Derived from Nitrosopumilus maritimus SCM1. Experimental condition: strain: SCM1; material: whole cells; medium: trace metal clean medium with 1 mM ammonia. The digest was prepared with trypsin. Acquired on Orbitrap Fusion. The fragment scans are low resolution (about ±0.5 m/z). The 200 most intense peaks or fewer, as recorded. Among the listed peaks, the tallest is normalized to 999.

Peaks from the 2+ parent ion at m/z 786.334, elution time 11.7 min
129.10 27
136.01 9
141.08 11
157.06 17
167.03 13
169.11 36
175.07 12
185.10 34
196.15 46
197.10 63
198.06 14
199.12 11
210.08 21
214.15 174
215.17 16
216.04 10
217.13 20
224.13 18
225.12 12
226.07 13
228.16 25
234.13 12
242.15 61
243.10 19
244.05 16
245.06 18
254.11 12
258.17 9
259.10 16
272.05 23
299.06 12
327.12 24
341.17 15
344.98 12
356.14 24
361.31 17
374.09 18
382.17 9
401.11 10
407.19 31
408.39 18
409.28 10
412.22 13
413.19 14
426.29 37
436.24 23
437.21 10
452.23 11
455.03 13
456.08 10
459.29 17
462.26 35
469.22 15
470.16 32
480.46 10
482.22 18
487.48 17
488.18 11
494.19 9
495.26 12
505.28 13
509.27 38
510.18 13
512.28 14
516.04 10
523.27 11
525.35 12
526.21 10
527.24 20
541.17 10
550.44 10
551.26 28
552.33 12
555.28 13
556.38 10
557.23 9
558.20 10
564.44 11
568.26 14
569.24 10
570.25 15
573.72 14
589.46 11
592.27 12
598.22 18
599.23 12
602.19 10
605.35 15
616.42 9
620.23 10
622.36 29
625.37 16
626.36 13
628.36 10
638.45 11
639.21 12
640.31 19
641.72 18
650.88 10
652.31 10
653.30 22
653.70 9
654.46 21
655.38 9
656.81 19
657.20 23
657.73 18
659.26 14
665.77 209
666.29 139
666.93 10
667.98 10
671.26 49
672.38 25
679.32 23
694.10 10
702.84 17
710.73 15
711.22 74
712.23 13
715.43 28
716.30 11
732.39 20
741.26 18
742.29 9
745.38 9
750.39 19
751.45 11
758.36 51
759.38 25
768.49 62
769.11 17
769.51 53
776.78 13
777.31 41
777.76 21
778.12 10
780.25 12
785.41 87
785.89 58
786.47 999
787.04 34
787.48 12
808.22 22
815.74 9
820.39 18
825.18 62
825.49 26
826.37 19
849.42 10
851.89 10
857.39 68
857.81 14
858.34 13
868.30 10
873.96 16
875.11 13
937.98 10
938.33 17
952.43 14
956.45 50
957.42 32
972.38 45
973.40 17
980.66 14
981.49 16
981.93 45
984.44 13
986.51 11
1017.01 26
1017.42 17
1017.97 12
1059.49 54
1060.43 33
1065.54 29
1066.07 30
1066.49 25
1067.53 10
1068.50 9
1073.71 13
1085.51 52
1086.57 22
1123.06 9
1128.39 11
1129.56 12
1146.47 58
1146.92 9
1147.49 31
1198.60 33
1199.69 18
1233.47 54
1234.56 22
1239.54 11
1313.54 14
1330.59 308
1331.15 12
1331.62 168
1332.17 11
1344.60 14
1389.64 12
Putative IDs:
#1 QIPSSSFNC(cam)DC(cam)TR [99%]
Formula: C62H98N20O24S2; Calculated mass: 1570.6504 Da; Share of listed intensity explained: 24%; Bond coverage: 10 of 12; Source protein: Uncharacterized protein (Nmar_1669, A9A1Q0); Position in protein: 142-154; Organism: Nitrosopumilus maritimus; Order not shown by the fragments: Q1-I2, C11-T12
Peak identities: 175.07 = y1+, 436.24 = y3+, 551.26 = y4+, 711.22 = y5+, 825.18 = y6+, 972.38 = y7+, 1059.49 = y8+, 1146.47 = y9+, 1233.47 = y10+, 1330.59 = y11+, 665.77 = y11++, 242.15 = b2+, 426.29 = b4+, 258.17 = y2-H2O+, 1128.39 = y9-H2O+, 1313.54 = y11-NH3+, 224.13 = b2-H2O+, 495.26 = b5-H2O+, 214.15 = a2+, 777.31 = prec-H2O++, 552.33 = y4+ iso1, 712.23 = y5+ iso1, 973.40 = y7+ iso1, 1060.43 = y8+ iso1, 1234.56 = y10+ iso1